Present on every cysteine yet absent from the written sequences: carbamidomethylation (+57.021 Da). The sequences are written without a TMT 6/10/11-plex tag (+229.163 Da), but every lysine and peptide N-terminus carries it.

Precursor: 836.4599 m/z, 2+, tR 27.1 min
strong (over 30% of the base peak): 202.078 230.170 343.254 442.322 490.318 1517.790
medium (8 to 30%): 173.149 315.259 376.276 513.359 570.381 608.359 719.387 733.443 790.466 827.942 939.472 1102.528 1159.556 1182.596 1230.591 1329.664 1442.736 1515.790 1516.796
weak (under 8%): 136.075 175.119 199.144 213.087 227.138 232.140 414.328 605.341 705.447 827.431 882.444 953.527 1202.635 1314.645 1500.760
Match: IVAGYGYNDNK
Confidence in the match: near certain, 99%
Modifications: only the fixed ones | Chemical formula: C70[13C]8H120N16[15N]2O22 | Intensity explained: 70% | Precursor neutral mass: 1670.905 Da | Peptide ends: one end was not made by the enzyme | Stretches of unproven order: none
Peak annotations: 230.170 is cleaved tag, 490.318 is y2, 343.254 is b1, 442.322 is b2, 315.259 is a1, 376.276 is y1, 1230.591 is y9, 1329.664 is y10, 513.359 is b3, 1159.556 is y8, 939.472 is y6, 1182.596 is b9, 827.942 is prec-NH3²⁺, 570.381 is b4, 719.387 is y4, 733.443 is b5, 1102.528 is y7, 790.466 is b6, 136.075 is immonium Y, 605.341 is y3, 705.447 is a5, 953.527 is b7, 882.444 is y5, 414.328 is a2

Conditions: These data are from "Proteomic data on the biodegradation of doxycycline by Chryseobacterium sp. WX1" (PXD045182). The sample material stems from Chryseobacterium sp. P567. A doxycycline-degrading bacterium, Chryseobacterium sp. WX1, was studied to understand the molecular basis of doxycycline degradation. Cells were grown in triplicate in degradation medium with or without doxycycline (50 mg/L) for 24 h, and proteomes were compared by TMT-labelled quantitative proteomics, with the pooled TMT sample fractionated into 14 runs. The sample: strain: WX1; material: cells; time: 24 h; medium: doxycycline degradation medium. Enzymatic digestion was performed using trypsin. Instrument: Orbitrap Exploris 480, HCD.